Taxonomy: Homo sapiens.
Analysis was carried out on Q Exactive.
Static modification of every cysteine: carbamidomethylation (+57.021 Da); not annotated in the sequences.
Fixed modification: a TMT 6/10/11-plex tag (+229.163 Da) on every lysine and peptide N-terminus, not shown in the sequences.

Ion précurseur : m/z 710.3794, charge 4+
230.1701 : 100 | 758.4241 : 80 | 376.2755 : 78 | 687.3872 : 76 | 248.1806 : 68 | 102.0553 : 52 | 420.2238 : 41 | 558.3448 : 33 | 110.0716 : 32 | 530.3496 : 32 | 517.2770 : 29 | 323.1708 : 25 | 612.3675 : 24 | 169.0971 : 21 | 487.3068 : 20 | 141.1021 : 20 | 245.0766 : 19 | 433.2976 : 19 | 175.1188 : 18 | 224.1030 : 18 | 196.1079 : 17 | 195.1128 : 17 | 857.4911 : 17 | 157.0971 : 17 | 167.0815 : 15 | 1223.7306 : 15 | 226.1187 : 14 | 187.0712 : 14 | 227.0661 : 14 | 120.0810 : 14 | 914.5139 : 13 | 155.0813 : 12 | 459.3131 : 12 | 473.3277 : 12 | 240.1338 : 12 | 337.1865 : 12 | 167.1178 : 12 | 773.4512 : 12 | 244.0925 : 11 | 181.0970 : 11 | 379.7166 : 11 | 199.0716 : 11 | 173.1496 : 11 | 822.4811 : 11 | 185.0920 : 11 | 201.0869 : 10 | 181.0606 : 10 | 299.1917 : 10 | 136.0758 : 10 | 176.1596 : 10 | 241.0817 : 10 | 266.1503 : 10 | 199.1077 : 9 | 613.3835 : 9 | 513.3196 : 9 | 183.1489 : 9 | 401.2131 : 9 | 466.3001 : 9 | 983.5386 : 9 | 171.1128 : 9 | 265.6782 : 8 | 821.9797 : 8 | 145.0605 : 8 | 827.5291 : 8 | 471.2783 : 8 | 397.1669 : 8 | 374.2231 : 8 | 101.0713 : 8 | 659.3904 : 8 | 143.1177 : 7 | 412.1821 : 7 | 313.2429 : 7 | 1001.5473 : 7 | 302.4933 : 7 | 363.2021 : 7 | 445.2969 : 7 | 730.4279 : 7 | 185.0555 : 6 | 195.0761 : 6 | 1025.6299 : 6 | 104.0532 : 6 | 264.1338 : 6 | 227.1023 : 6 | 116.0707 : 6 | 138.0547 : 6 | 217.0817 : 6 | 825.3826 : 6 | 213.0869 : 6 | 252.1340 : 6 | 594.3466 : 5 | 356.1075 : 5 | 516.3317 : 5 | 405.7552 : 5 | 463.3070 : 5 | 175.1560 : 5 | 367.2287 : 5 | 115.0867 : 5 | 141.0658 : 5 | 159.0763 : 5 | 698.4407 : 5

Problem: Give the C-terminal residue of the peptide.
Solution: K = lysine.

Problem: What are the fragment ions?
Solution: 102.0553 [imm(E)], 230.1701 [intact tag], 240.1338 [internal PAA], 266.1503 [internal PPA], 337.1865 [internal PPAA], 363.2021 [internal PPPA], 374.2231 [b2], 376.2755 [y1], 405.7552 [y5-NH3++], 459.3131 [a3], 487.3068 [b3], 513.3196 [y7++], 530.3496 [a4], 558.3448 [b4], 612.3675 [y9++], 659.3904 [a5], 687.3872 [b5], 730.4279 [a6], 758.4241 [b6], 773.4512 [y13-H3PO4++], 821.9797 [y14-H3PO4++], 822.4811 [y14-H3PO4++ isotope], 827.5291 [y5], 857.4911 [b7], 914.5139 [b8], 983.5386 [b9-H2O], 1001.5473 [b9], 1025.6299 [y7], 1223.7306 [y9]

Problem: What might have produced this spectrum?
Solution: GSLAEAVGSPPPAAT[+79.9663]PTPTPPTRK
Posterior probability: 85%
Also possible: -

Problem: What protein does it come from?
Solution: Epsin-1 (EPN1, Q9Y6I3), residues 446 to 469.

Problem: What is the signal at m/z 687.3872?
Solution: Assignment for m/z 687.3872: b5, i.e. the first 5 residues (GSLAE), charge 1+.